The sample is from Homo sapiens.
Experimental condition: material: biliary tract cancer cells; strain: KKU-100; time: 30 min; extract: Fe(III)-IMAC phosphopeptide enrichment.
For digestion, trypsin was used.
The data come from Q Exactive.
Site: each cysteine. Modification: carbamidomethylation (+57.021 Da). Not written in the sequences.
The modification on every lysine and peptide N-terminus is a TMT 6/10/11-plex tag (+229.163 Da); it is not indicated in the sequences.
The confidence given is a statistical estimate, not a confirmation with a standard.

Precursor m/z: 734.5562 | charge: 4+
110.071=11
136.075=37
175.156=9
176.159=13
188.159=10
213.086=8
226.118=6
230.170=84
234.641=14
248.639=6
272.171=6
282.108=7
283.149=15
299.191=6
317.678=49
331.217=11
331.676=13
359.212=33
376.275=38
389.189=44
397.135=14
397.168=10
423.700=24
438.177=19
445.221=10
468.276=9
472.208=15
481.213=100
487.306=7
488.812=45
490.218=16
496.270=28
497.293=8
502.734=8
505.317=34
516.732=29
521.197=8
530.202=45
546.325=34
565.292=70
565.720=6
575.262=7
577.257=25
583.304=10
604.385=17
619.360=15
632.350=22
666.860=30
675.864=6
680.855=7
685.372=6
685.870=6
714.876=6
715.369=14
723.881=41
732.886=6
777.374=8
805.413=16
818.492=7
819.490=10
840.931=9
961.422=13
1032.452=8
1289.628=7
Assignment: EHS[+79.9663]PDS[+79.9663]DAYNS[+79.9663]GDDKNEK, probability 0.98
Calculated monoisotopic mass: 2934.1968 Da
Precursor error: -0.4 ppm
Backbone bonds with an ion: 9 of 17
Protein: Zinc finger CCCH domain-containing protein 13 (ZC3H13, Q5T200)
Location: 843-860
Organism: Homo sapiens
Precursor neutral mass: 2934.196 Da
Stretches of unproven order: S3-D5, S6-S11, G12-D13
Peak assignments:
mz,ion
230.17,cleaved tag
565.29,b3-H3PO4
488.81,y4++
530.20,b7-H3PO4++
389.19,b5-H3PO4++
723.88,y9-H3PO4++
376.28,y1
136.08,immonium Y
505.32,y2
546.33,y5++
359.21,b1
666.86,y8-H3PO4++
496.27,b2
632.35,y7++
438.18,b5++
805.41,y10-H3PO4++
283.15,b3-H3PO4++
619.36,y3
331.68,b4-H3PO4++
331.22,a1
110.07,immonium H
468.28,a2
840.93,y11-H3PO4++
777.37,b5-H3PO4
213.09,int(PD)
487.31,y2-H2O
565.72,b8-H3PO4++
248.64,b2++